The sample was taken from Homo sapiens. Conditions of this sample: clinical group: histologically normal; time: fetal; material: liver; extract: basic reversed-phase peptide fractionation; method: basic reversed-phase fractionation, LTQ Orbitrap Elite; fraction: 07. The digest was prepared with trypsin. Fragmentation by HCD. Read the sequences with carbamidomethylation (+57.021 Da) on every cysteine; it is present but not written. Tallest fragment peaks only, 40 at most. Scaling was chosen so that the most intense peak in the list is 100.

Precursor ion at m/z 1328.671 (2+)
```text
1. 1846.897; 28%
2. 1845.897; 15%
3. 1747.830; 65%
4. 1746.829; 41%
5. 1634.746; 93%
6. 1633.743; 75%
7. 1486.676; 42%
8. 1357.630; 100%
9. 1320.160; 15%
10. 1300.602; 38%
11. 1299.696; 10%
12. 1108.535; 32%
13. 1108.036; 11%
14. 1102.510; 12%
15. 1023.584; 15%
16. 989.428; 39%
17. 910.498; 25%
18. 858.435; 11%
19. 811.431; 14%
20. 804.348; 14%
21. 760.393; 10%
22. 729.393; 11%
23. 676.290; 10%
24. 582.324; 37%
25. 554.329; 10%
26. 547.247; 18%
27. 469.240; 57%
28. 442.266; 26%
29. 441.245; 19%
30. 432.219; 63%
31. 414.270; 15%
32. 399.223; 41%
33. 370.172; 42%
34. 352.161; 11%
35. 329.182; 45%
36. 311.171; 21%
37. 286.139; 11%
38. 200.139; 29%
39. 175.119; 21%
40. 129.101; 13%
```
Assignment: AKELPGSQVIFEGPTLGQQEDQER, 99%
Modified residues: none
Elemental formula: C114H182N32O41
Share of listed intensity explained: 86%
Cleavages seen: 16 of 23
Protein: Na(+)/citrate cotransporter (SLC13A5, Q86YT5)
Neutral mass: 2655.327 Da
Marked peaks: 1357.63 -> y12, 1634.75 -> y14 isotope, 1633.74 -> y14, 1747.83 -> y15 isotope, 432.22 -> y3, 469.24 -> internal PGSQV, 329.18 -> b3, 1486.68 -> y13, 370.17 -> internal PGSQ, 1746.83 -> y15, 989.43 -> y8, 1300.60 -> y11, 582.32 -> internal PGSQVI, 200.14 -> b2, 1846.90 -> y16 isotope, 442.27 -> b4, 910.50 -> b9, 175.12 -> y1, 311.17 -> b3-H2O, 547.25 -> y4, 1023.58 -> b10, 1320.16 -> prec-NH3++, 1845.90 -> y16, 414.27 -> a4, 804.35 -> y6, 811.43 -> b8, 1102.51 -> y9, 1108.04 -> y20++, 676.29 -> y5, 1299.70 -> b12